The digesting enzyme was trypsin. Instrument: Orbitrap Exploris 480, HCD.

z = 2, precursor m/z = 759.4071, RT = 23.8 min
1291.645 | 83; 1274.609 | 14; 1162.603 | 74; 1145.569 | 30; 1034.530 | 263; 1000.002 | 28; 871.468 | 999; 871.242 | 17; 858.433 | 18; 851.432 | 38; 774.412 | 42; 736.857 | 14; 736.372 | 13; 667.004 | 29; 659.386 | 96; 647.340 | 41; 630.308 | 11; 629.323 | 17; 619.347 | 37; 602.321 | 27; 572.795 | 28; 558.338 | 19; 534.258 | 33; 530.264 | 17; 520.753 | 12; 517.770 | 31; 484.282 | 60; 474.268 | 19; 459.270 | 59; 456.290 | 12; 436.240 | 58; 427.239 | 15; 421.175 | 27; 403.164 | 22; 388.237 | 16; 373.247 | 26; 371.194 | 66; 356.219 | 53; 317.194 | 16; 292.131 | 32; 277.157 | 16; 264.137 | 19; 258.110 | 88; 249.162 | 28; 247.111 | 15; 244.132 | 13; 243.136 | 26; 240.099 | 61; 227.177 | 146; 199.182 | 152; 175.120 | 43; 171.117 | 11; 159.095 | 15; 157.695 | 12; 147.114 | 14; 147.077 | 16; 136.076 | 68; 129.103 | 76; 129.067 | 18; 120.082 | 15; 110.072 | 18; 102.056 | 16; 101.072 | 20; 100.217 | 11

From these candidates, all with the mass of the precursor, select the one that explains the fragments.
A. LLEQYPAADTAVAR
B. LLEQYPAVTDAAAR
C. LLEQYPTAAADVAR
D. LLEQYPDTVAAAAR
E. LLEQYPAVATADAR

Candidate D, LLEQYPDTVAAAAR.

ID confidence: confident
Matched peaks:
- 175.120: y1
- 317.194: y3
- 388.237: y4
- 459.270: y5
- 558.338: y6
- 659.386: y7
- 774.412: y8
- 871.468: y9
- 436.240: y9++
- 1034.530: y10
- 517.770: y10++
- 1162.603: y11
- 1291.645: y12
- 227.177: b2
- 356.219: b3
- 484.282: b4
- 647.340: b5
- 427.239: y9-H2O++
- 1145.569: y11-NH3
- 572.795: y11-H2O++
- 1274.609: y12-NH3
- 629.323: b5-H2O
- 630.308: b5-NH3
- 199.182: a2
- 619.347: a5
- 240.099: int EQ-H2O
- 243.136: int LE
- 258.110: int EQ
- 264.137: int QY-CO
- 292.131: int QY
- 371.194: int LEQ
- 403.164: int EQY-H2O
- 421.175: int EQY
- 534.258: int LEQY
- 101.072: Q immonium
- 102.056: E immonium
- 136.076: Y immonium